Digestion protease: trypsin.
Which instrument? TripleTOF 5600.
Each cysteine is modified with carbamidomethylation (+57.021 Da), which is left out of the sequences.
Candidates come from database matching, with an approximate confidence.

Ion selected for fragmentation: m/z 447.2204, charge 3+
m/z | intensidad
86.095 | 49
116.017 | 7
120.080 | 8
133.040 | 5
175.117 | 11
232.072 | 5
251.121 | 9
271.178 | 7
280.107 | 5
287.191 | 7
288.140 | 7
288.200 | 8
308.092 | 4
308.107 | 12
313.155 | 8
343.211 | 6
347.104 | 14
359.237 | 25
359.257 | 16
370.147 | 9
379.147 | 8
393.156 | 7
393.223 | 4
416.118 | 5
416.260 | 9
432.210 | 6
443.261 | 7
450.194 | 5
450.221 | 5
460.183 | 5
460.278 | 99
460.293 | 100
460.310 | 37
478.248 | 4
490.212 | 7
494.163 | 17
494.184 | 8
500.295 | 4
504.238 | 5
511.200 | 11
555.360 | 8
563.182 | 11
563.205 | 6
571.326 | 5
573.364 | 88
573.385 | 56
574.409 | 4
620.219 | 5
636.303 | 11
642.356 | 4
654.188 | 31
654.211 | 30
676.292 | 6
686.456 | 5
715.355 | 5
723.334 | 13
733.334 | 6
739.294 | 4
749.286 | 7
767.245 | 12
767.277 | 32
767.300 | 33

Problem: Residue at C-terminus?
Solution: That is arginine (R).

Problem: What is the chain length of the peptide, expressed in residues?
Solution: A total of 11 residues.

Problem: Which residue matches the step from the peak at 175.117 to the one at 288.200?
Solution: Spacing 113.083 -> leucine or isoleucine (L/I), residue mass 113.084.

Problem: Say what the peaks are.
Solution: y1 +R 175.117; y2 +L 288.200; y3 +A 359.237; y4 +T 460.293; y5 +I 573.364; y5^2 287.191; y6 +I 686.456; b2 +FC 308.107; b3 +A 379.147; b4 +D 494.163; b5 +C 654.211; b6 +I 767.277; y2-NH3 271.178; y4-NH3 443.261; y5-H2O 555.360; b6-H2O 749.286; a2 280.107; internal CA 232.072; internal ADCI 460.183; immonium L/I 86.095; immonium F 120.080

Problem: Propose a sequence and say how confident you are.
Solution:
1. FCADCIITALR, firm

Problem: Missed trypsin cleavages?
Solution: Count: 0.